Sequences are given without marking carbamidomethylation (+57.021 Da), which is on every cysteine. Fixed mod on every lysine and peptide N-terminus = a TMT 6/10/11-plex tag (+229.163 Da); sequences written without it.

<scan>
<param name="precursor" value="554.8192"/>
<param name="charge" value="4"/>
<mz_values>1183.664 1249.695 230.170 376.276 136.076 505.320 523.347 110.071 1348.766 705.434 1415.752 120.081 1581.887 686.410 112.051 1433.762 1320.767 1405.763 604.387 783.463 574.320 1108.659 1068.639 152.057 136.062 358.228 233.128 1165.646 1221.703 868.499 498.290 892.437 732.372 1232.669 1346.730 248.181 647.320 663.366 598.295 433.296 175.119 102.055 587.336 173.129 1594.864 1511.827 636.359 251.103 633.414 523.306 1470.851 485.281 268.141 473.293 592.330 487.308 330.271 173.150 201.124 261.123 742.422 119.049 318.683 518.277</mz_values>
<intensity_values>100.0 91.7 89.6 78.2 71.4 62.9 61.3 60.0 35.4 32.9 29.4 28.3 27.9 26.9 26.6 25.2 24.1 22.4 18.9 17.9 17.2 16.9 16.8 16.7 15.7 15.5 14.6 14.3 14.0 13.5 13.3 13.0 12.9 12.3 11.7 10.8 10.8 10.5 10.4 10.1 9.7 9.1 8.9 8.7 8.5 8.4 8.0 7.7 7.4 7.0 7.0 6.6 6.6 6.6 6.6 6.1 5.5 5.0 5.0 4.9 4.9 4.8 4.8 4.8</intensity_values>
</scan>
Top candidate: QFSANDKVYTVEK 99%
Calculated mass: 2215.2457 Da
Cleavages seen: 10 of 12
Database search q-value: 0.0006
Protein match: Phosphoglucomutase-1 (PGM1, P36871)
Position in protein: 458-470
Labelled peaks: y1+ (376.28), y2+ (505.32), y3+ (604.39), y4+ (705.43), y5+ (868.50), b1+ (358.23), b3+ (592.33), b4+ (663.37), b6+ (892.44), b7+ (1249.70), b8+ (1348.77), b9+ (1511.83), y2-H2O+ (487.31), b3-H2O+ (574.32), b7-NH3+ (1232.67), b10-H2O+ (1594.86), a7+ (1221.70), a8+ (1320.77), int NDK (587.34), E immonium (102.06), F immonium (120.08), Y immonium (136.08), intact tag (230.17)

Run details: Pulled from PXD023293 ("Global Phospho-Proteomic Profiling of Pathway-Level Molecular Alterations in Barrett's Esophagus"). Sample from Homo sapiens. Biopsies lysed in 8 M urea, homogenized, reduced/alkylated, trypsin digested, TMT-11plex labelled and pooled; offline reverse-phase fractionation (discovery cohort); TiO2 phosphopeptide enrichment; Easy nLC 1200 nanoflow LC on Q Exactive HF-X, HCD; MaxQuant search. Sample details: material: esophageal biopsy; multiplexed: Barrett's esophagus, paired adjacent normal and non-Barrett's control biopsies. The digesting enzyme was trypsin. The measurements were made on Q Exactive HF-X. Note that fragments of known charge are reported as if singly charged.